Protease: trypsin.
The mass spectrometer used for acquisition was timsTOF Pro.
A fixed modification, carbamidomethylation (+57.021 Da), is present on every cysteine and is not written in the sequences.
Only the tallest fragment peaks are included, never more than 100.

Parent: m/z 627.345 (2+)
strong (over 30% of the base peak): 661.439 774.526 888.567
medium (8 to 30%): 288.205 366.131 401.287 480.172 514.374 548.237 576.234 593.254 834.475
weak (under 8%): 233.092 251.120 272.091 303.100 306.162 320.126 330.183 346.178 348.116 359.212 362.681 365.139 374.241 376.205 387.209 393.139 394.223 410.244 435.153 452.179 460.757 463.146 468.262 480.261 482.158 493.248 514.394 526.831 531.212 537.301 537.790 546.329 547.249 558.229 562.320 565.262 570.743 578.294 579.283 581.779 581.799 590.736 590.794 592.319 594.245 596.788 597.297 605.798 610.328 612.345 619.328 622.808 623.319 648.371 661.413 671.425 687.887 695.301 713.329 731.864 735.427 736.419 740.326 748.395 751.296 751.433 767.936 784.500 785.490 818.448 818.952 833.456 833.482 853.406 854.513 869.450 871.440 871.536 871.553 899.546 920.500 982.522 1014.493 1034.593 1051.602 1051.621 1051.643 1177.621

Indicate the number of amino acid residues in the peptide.
Its length is 10 residues.

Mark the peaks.
y2 +LR (288.205); y3 +I (401.287); y4 +L (514.374); y5 +F (661.439); y6 +I (774.526); y7 +N (888.567); y8 +Y (1051.621); b3 +SDY (366.131); b4 +N (480.172); b5 +I (593.254); b6 +F (740.326); b7 +L (853.406); y7-17 (871.536); y8-17 (1034.593); b3-18 (348.116); b4-17 (463.146); b5-17 (576.234); a4 (452.179); a5 (565.262); internal IFL (374.241); internal DYN (393.139)

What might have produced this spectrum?
SDYNIFLILR
Certainty: 0.99
Next best: -

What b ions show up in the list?
b3, b4, b5, b6 and b7.

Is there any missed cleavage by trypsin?
No.